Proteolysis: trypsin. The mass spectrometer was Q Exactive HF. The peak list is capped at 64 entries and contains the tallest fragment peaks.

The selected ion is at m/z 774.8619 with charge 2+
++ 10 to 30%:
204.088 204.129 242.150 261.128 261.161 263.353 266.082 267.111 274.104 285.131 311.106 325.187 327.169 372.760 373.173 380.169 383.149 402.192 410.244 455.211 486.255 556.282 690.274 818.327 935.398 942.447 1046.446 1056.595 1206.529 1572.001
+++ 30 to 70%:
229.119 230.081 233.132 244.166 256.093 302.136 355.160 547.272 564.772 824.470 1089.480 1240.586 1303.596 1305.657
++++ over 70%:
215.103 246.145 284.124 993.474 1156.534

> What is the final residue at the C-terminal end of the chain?
N, that is, asparagine.

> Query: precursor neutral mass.
Computed: 1547.709 Da. Method: (m/z − 1.00728) × 2.

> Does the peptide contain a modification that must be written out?
Yes, modified as follows: oxidation on M12.

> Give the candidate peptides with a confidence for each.
#1 VDSALQGHGQYM(ox)LN, 99%

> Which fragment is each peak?
b2 215.103; y2-NH3 229.119; int. M(ox)L-CO 233.132; int. LQ 242.150; y2 246.145; int. DSA-H2O 256.093; int. M(ox)L 261.128; int. DSA 274.104; b3-H2O 284.124; b3 302.136; int. YM(ox) 311.106; b4-H2O 355.160; b4 373.173; int. QGHG 380.169; b5 486.255; y8 935.398; b10 993.474; y9-NH3 1046.446; b11 1156.534

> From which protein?
Acidic juvenile hormone-suppressible protein 1 (LOC113516266, A0ABM3N002), residues 591 to 604 (other genes whose proteins hold it: 1).

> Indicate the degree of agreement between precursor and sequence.
Calculated m/z 774.8592 implies an error of +3.5 ppm.